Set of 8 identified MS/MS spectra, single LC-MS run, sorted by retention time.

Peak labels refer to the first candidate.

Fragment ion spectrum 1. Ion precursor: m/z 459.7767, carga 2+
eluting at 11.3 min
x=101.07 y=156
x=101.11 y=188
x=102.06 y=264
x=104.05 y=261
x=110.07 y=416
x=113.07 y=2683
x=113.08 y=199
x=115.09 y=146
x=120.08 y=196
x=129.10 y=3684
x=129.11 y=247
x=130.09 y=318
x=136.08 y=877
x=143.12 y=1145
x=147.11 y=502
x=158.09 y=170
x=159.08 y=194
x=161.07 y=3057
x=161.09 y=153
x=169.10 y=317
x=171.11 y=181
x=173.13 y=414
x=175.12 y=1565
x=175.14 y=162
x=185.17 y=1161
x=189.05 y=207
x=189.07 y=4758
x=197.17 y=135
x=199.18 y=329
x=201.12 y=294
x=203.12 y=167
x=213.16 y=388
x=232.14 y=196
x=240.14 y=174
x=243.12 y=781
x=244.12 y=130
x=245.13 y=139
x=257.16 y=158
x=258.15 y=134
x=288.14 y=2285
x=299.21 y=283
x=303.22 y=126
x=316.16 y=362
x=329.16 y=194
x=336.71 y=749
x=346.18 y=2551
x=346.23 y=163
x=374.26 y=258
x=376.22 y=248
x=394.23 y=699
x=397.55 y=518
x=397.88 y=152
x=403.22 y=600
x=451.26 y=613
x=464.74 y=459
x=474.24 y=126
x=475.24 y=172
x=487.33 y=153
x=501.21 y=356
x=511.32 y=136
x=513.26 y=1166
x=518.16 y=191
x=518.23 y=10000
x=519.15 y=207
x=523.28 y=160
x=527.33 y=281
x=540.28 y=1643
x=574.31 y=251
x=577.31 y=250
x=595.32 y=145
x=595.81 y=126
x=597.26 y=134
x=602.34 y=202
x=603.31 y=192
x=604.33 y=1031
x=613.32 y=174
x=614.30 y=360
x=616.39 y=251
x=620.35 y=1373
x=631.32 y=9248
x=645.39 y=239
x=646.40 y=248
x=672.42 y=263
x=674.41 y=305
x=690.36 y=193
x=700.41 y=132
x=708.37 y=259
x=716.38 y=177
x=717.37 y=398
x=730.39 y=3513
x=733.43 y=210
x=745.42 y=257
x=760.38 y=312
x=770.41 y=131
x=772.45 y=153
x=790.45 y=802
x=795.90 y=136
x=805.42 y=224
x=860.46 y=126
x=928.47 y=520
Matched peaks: {"147.11": "y1+", "376.22": "y3+", "620.35": "y5+", "733.43": "y6+", "790.45": "y7+", "299.21": "b3+", "772.45": "b7+", "129.10": "y1-H2O+", "130.09": "y1-NH3+", "257.16": "y2-H2O+", "258.15": "y2-NH3+", "603.31": "y5-NH3+", "169.10": "b2-NH3+", "101.11": "a1+", "451.26": "p-NH3++", "101.07": "Q immonium", "120.08": "F immonium"}
Rank 1: KGLPFTQK (fairly high, 90%)
Precursor error: +5.9 ppm
Cleavages seen: 5 of 7
Source protein: Lactate utilization protein B (DEACI_1652, A0A8S0W7P8)
Residues: 392-399
Organism: Acididesulfobacillus acetoxydans
Stretches of unproven order: P4-F5, T6-Q7
Probable co-eluting peptide: GMVLGDNGR [z=2] - y1+ 175.12, b2+ 189.07, y2+ 232.14, b3+ 288.14, y3+ 346.18, y5+ 518.23, y6+ 631.32, y7+ 730.39

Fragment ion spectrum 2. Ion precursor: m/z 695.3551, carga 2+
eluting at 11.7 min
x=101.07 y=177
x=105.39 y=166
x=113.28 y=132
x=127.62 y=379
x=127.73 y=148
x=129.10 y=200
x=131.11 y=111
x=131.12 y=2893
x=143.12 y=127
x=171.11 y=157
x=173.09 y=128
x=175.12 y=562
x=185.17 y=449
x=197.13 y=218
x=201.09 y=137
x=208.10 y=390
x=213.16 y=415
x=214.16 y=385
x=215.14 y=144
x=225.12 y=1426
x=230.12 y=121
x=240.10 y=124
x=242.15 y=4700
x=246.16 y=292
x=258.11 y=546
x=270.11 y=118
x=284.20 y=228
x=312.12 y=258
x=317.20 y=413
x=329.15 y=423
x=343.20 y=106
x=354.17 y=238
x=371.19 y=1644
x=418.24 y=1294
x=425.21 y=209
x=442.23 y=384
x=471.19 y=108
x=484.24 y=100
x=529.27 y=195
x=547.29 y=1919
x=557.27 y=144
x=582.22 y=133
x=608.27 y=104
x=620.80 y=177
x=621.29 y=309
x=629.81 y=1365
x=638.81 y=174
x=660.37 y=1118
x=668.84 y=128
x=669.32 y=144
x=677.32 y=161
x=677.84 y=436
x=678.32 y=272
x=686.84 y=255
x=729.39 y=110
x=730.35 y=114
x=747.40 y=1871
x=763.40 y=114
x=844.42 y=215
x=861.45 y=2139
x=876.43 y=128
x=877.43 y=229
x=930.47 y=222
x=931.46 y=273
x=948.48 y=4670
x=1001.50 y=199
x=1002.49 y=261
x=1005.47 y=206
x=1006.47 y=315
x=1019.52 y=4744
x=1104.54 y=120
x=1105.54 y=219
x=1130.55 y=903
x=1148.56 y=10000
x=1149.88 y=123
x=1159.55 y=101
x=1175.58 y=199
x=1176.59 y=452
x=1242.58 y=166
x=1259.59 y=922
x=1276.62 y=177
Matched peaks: {"175.12": "y1+", "246.16": "y2+", "317.20": "y3+", "418.24": "y4+", "547.29": "y5+", "660.37": "y6+", "747.40": "y7+", "861.45": "y8+", "948.48": "y9+", "1019.52": "y10+", "1148.56": "y11+", "1276.62": "y12+", "638.81": "y12++", "242.15": "b2+", "371.19": "b3+", "442.23": "b4+", "529.27": "b5+", "729.39": "y7-H2O+", "844.42": "y8-NH3+", "930.47": "y9-H2O+", "931.46": "y9-NH3+", "1001.50": "y10-H2O+", "1002.49": "y10-NH3+", "1130.55": "y11-H2O+", "1259.59": "y12-NH3+", "629.81": "y12-H2O++", "225.12": "b2-NH3+", "354.17": "b3-NH3+", "425.21": "b4-NH3+", "214.16": "a2+", "343.20": "a3+", "686.84": "p-NH3++", "173.09": "int(TA)", "201.09": "int(EA)", "230.12": "int(QE-CO)", "240.10": "int(QE-H2O)", "258.11": "int(QE)", "329.15": "int(QEA)", "101.07": "Q immonium"}
Rank 1: LQEASNSIETAAR (high, 99%)
Precursor error: +4.4 ppm
Cleavages seen: 12 of 12
Source protein: DNA recombination RmuC (DEACI_4032, A0A8S0WA76)
Residues: 383-395
Organism: Acididesulfobacillus acetoxydans
Stretches of unproven order: none

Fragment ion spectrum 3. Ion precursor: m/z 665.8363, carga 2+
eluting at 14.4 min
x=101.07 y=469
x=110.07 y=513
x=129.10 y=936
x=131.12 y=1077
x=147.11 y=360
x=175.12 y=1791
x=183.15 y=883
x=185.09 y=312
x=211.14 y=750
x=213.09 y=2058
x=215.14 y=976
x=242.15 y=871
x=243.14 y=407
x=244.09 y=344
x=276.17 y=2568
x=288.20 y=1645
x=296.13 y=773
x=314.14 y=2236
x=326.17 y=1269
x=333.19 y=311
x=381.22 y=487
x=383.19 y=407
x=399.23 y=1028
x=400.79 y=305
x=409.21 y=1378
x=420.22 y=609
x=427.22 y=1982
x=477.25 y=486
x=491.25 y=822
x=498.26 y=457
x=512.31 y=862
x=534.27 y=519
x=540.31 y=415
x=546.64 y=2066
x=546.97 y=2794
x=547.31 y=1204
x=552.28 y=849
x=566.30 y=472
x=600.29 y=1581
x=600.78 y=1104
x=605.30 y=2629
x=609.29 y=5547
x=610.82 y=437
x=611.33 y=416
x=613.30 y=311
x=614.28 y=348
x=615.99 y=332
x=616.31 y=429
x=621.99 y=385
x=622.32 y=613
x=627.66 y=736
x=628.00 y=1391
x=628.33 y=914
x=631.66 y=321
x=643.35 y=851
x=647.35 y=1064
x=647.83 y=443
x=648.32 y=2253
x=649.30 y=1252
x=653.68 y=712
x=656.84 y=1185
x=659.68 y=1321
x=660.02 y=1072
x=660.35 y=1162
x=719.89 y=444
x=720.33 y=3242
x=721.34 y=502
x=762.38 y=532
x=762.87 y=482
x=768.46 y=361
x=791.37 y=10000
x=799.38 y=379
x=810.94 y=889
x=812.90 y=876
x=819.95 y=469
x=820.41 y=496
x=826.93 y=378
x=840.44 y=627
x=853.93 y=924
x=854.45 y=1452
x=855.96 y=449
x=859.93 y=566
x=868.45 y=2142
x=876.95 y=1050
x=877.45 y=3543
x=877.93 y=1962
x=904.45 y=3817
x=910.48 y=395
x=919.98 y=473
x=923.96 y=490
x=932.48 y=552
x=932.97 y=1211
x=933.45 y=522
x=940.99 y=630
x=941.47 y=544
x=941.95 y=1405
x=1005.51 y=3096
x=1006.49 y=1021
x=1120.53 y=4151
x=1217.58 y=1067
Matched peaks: {"175.12": "y1+", "333.19": "y3+", "420.22": "y4+", "491.25": "y5+", "605.30": "y6+", "720.33": "y7+", "791.37": "y8+", "904.45": "y9+", "1005.51": "y10+", "1120.53": "y11+", "1217.58": "y12+", "609.29": "y12++", "211.14": "b2+", "326.17": "b3+", "427.22": "b4+", "540.31": "b5+", "600.29": "y12-H2O++", "600.78": "y12-NH3++", "409.21": "b4-H2O+", "183.15": "a2+", "399.23": "a4+", "512.31": "a5+", "656.84": "p-H2O++", "185.09": "int(PD-CO)", "213.09": "int(PD)", "215.14": "int(TI)", "314.14": "int(PDT)", "498.26": "int(PDTIA)"}
Rank 1: LPDTIADNASSAR (high, 99%)
Precursor error: +4.2 ppm
Cleavages seen: 11 of 12
Source protein: 2-hydroxyhexa-2,4-dienoate hydratase (DEACI_1573, A0A8S0X4M9)
Residues: 148-160
Organism: Acididesulfobacillus acetoxydans
Stretches of unproven order: S11-A12

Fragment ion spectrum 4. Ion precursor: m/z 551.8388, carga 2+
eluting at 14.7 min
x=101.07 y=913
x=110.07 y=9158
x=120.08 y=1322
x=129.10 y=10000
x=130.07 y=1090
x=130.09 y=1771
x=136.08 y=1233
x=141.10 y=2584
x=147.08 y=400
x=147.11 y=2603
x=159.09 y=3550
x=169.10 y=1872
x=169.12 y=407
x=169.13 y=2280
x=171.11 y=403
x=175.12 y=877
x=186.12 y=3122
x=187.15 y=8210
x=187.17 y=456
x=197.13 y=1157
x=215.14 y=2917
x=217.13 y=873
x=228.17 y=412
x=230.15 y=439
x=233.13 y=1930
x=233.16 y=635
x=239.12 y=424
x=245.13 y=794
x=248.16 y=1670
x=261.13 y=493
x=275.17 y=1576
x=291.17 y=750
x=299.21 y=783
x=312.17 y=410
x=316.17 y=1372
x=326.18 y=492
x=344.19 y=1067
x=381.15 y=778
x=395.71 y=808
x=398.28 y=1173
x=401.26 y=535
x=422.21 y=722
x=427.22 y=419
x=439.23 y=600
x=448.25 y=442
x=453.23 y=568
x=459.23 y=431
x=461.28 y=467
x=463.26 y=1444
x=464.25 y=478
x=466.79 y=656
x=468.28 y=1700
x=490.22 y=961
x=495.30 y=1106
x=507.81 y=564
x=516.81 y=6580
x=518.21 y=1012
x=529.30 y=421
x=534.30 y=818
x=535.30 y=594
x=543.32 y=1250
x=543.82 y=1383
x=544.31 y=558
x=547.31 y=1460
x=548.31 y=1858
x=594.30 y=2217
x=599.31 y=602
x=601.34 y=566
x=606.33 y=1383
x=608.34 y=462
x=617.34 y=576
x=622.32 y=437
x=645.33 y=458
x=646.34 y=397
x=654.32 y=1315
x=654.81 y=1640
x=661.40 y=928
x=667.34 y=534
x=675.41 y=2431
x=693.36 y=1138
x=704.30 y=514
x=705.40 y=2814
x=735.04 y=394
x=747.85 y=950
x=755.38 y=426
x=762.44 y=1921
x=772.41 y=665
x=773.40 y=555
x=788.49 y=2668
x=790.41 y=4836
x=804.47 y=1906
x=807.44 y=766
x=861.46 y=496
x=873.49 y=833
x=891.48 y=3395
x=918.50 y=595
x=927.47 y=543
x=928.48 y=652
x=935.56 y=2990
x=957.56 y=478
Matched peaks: {"147.11": "y1+", "291.17": "y3+", "422.21": "y4+", "535.30": "y5+", "606.33": "y6+", "705.40": "y7+", "804.47": "y8+", "466.79": "y9++", "495.30": "y10++", "171.11": "b2+", "299.21": "b3+", "398.28": "b4+", "129.10": "y1-H2O+", "130.09": "y1-NH3+", "186.12": "y2-H2O+", "543.32": "p-NH3++"}
Rank 1: IGKVVAIMSGK (fairly high, 90%)
Precursor error: +4.6 ppm
Cleavages seen: 9 of 10
Source protein: Iron-sulfur cluster carrier protein (DEACI_1800, A0A8S0XWN6)
Residues: 32-42
Organism: Acididesulfobacillus acetoxydans
Stretches of unproven order: S9-G10
Probable co-eluting peptide: APFIKVEATK [z=2] - b2+ 169.10, y2+ 248.16, b3+ 316.17, y5+ 547.31, y6+ 675.41, y7+ 788.49, y8+ 935.56

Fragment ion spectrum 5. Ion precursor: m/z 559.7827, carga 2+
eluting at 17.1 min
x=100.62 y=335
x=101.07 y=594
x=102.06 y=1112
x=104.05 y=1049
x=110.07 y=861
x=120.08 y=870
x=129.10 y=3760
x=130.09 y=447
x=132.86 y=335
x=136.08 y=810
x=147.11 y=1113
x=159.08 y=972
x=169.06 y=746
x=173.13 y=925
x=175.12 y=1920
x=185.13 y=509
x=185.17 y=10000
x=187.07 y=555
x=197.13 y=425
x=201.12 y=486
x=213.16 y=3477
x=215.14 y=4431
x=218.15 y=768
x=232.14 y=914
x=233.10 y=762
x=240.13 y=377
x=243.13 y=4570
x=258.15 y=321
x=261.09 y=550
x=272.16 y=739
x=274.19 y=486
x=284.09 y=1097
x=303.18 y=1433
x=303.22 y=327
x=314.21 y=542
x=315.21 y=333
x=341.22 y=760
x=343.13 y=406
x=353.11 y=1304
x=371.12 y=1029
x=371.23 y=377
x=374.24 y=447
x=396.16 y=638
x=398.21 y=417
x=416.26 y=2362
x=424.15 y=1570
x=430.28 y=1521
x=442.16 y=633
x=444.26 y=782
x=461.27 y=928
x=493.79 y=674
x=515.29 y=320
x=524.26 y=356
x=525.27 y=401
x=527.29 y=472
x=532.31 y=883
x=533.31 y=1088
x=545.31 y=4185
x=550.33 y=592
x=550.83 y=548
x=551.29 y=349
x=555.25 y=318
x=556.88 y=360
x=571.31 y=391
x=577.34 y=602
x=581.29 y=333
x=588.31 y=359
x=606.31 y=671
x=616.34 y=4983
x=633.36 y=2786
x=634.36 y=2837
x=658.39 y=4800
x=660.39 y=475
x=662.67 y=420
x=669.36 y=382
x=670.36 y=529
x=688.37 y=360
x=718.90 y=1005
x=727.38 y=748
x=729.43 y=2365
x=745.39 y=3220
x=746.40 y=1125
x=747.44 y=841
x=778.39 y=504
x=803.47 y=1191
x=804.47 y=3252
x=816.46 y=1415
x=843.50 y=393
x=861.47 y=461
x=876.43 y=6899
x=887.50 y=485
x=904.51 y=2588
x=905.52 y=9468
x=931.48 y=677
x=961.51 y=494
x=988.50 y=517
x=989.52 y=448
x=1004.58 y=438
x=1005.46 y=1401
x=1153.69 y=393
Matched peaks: {"175.12": "y1+", "274.19": "y2+", "430.28": "y4+", "616.34": "y6+", "745.39": "y7+", "876.43": "y8+", "1005.46": "y9+", "243.13": "b2+", "727.38": "y7-H2O+", "215.14": "a2+", "102.06": "E immonium", "104.05": "M immonium"}
Rank 1: LEMEGEGVVR (high, 98%)
Precursor error: +6.3 ppm
Cleavages seen: 7 of 9
Source protein: DNA-directed RNA polymerase subunit alpha (rpoA, A0A8S0W1Z5)
Residues: 99-108
Organism: Acididesulfobacillus acetoxydans
Stretches of unproven order: G5-E6, G7-V8
Probable co-eluting peptide: LVTGLTASGVAK [z=2] - y1+ 147.11, b2+ 213.16, y2+ 218.15, b3+ 314.21, b4+ 371.23, y4+ 374.24, y5+ 461.27, y6+ 532.31, y7+ 633.36, y9+ 803.47, y10+ 904.51

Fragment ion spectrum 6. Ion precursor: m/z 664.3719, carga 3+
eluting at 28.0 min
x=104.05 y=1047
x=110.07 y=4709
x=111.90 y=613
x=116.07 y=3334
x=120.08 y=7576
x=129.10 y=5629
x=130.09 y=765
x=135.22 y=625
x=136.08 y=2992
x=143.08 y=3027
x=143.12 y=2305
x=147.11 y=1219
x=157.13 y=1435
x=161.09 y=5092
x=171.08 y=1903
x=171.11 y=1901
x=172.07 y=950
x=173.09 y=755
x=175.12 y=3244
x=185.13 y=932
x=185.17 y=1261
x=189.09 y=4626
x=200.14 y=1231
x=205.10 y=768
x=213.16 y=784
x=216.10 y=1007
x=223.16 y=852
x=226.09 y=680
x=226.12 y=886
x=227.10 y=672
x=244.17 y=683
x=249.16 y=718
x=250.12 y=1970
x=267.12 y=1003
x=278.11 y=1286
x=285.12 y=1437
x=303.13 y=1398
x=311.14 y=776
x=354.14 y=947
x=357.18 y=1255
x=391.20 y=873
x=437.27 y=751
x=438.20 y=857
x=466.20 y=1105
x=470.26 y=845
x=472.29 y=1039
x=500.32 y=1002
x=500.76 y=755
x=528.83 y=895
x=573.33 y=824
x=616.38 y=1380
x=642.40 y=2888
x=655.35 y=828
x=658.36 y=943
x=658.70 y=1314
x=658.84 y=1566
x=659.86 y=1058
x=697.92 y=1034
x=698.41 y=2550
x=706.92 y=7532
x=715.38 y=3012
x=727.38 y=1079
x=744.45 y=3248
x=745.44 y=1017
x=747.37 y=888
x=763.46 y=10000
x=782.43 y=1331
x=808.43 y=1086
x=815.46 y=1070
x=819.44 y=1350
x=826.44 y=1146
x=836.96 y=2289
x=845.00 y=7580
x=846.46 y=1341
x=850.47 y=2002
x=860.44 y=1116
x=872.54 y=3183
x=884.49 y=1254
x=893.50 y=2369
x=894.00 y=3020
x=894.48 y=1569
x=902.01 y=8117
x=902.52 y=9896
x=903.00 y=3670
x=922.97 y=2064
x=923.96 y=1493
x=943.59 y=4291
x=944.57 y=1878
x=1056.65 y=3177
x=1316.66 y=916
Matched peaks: {"175.12": "y1+", "616.38": "y5+", "744.45": "y6+", "872.54": "y7+", "943.59": "y8+", "472.29": "y8++", "1056.65": "y9+", "528.83": "y9++", "642.40": "y11++", "706.92": "y12++", "763.46": "y13++", "845.00": "y14++", "902.01": "y15++", "189.09": "b2+", "303.13": "b3+", "466.20": "b4+", "200.14": "y3-NH3++", "697.92": "y12-H2O++", "698.41": "y12-NH3++", "893.50": "y15-NH3++", "171.08": "b2-H2O+", "285.12": "b3-H2O+", "161.09": "a2+", "438.20": "a4+", "658.70": "p-NH3+++", "157.13": "int(LA-CO)", "185.13": "int(LA)", "216.10": "int(TN)", "250.12": "int(NY-CO)", "278.11": "int(NY)", "357.18": "int(LEN)", "391.20": "int(NYL)", "136.08": "Y immonium", "894.00": "y15-NH3++ isotope", "902.52": "y15++ isotope"}
Rank 1: STNYLENLLAKQEAIKR (high, 99%)
Precursor error: +4.6 ppm
Cleavages seen: 11 of 16
Source protein: Aminotransferase class IV (DEACI_1826, A0A8S0VWS3)
Residues: 142-158
Organism: Acididesulfobacillus acetoxydans
Stretches of unproven order: S1-T2, N7-L8, E13-K16

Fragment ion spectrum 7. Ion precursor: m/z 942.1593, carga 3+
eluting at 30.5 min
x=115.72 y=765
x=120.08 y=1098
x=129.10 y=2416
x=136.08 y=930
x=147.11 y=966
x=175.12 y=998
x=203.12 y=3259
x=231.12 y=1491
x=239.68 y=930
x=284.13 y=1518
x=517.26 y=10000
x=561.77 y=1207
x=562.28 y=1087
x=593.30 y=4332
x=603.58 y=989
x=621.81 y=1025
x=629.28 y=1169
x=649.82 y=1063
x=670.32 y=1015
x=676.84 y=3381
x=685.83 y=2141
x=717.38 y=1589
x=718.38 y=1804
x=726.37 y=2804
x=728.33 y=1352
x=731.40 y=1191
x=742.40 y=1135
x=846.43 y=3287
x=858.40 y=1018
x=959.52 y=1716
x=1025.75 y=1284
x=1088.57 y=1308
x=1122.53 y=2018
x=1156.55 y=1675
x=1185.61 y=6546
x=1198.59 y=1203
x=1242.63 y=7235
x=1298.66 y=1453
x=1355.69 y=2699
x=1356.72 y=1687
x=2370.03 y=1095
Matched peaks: {"147.11": "y1+", "517.26": "y5+", "731.40": "y7+", "846.43": "y8+", "959.52": "y9+", "1185.61": "y11+", "593.30": "y11++", "1242.63": "y12+", "621.81": "y12++", "231.12": "b2+", "728.33": "b7+", "1156.55": "b11+", "685.83": "b13++", "129.10": "y1-H2O+", "676.84": "b13-H2O++", "726.37": "b14-H2O++", "203.12": "a2+", "284.13": "int(GPE)"}
Rank 1: MVGPDEVKDGQITVIGPELDTIPDGTK (fairly high, 90%)
Precursor error: +12.3 ppm
Cleavages seen: 11 of 26
Source protein: CO-methylating acetyl-CoA synthase (DEACI_1304, A0A8S0WGF2)
Residues: 352-378
Organism: Acididesulfobacillus acetoxydans
Stretches of unproven order: M1-V2, G3-V7, K8-Q11, I12-T13, V14-I15, P17-E18, T21-I22, P23-T26

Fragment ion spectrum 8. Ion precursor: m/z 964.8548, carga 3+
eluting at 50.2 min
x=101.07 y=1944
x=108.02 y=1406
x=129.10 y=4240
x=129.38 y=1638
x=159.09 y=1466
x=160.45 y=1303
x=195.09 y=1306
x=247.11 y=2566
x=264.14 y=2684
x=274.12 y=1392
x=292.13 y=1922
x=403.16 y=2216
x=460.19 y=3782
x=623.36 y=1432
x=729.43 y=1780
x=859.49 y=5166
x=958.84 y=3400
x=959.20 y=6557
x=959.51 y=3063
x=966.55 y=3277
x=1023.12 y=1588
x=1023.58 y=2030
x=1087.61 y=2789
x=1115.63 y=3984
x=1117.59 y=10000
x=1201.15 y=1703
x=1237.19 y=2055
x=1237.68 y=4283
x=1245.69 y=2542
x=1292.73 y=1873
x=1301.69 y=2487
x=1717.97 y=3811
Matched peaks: {"1117.59": "y9+", "1245.69": "y10+", "623.36": "y10++", "729.43": "y12++", "1717.97": "y14+", "859.49": "y14++", "966.55": "y16++", "1115.63": "y19++", "1237.19": "y21++", "292.13": "b2+", "274.12": "b2-H2O+", "403.16": "b3-NH3+", "460.19": "b4-NH3+", "1301.69": "b22-NH3++", "101.07": "a1+", "264.14": "a2+", "958.84": "p-H2O+++", "959.20": "p-NH3+++", "159.09": "W immonium"}
Rank 1: QYQGWGQITLPYLVKPEFLEDLVR (fairly high, 90%)
Precursor error: +7.0 ppm
Cleavages seen: 8 of 23
Source protein: Urocanate hydratase (hutU, A0A8S0W209)
Residues: 650-673
Organism: Acididesulfobacillus acetoxydans
Stretches of unproven order: Q1-Y2, G4-W5, G6-I8, T9-L10, P11-Y12, L13-V14, P16-R24

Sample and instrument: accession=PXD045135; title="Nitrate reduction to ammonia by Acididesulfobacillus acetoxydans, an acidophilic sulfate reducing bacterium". Species of origin: Acididesulfobacillus acetoxydans. The peptides come from proteins digested with trypsin. These are HCD spectra acquired on Orbitrap Exploris 480.